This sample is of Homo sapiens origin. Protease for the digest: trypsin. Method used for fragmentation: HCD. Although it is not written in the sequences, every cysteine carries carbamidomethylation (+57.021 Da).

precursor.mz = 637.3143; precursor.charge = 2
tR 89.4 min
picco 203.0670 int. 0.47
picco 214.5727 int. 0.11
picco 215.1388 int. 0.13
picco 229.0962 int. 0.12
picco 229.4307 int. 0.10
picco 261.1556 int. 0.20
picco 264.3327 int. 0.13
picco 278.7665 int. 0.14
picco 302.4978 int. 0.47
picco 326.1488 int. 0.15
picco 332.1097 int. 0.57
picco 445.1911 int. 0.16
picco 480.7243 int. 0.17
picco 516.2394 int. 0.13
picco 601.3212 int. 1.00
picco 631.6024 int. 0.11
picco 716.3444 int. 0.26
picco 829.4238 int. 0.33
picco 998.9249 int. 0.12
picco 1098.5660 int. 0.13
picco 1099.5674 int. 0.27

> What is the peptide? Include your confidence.
SDELLDPEDLK
Est. probability: 0.99

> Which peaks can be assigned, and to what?
| m/z | ion |
|---|---|
| 601.3212 | y5 |
| 716.3444 | y6 |
| 829.4238 | y7 |
| 203.0670 | b2 |
| 332.1097 | b3 |
| 445.1911 | b4 |

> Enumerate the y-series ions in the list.
y5, y6 and y7.

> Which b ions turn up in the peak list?
b2, b3 and b4.